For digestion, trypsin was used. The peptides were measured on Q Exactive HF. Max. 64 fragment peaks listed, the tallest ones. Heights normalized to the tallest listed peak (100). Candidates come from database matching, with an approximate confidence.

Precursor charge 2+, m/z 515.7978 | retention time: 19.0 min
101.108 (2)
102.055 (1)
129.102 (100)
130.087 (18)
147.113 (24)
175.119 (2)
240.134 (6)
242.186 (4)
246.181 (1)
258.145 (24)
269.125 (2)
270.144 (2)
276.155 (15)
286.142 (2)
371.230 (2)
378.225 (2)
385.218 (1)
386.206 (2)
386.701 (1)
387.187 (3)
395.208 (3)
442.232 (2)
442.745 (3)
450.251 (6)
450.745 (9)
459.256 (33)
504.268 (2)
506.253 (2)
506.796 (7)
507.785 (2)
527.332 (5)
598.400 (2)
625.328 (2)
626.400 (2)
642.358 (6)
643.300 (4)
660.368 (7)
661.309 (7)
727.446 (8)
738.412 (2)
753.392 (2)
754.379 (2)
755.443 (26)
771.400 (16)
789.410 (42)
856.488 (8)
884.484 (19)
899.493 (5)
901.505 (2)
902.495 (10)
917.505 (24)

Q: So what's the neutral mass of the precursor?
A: First m/z − 1.00728, then × 2: 1029.581 Da.

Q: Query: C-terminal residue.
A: Lysine, K.

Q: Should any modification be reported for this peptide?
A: None.

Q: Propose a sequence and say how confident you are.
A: {"IKERVEEK": "secure, 99%"}

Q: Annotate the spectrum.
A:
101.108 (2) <imm(K)>
102.055 (1) <imm(E)>
129.102 (100) <y(1)-H2O>
130.087 (18) <y(1)-NH3>
147.113 (24) <y(1)>
175.119 (2) <unknown>
240.134 (6) <unknown>
242.186 (4) <b(2)>
246.181 (1) <unknown>
258.145 (24) <y(2)-H2O>
269.125 (2) <unknown>
270.144 (2) <unknown>
276.155 (15) <y(2)>
286.142 (2) <unknown>
371.230 (2) <b(3)>
378.225 (2) <b(6)^2>
385.218 (1) <int(ERV)>
386.206 (2) <y(6)-H2O^2>
386.701 (1) <unknown>
387.187 (3) <y(3)-H2O>
395.208 (3) <y(6)^2>
442.232 (2) <unknown>
442.745 (3) <b(7)^2>
450.251 (6) <y(7)-H2O^2>
450.745 (9) <y(7)-NH3^2>
459.256 (33) <y(7)^2>
504.268 (2) <y(4)>
506.253 (2) <unknown>
506.796 (7) <precursor-H2O^2>
507.785 (2) <unknown>
527.332 (5) <b(4)>
598.400 (2) <a(5)>
625.328 (2) <unknown>
626.400 (2) <b(5)>
642.358 (6) <y(5)-H2O>
643.300 (4) <unknown>
660.368 (7) <y(5)>
661.309 (7) <unknown>
727.446 (8) <a(6)>
738.412 (2) <b(6)-NH3>
753.392 (2) <unknown>
754.379 (2) <unknown>
755.443 (26) <b(6)>
771.400 (16) <y(6)-H2O>
789.410 (42) <y(6)>
856.488 (8) <a(7)>
884.484 (19) <b(7)>
899.493 (5) <y(7)-H2O>
901.505 (2) <unknown>
902.495 (10) <unknown>
917.505 (24) <y(7)>

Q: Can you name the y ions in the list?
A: y1, y2, y4, y5, y6 and y7.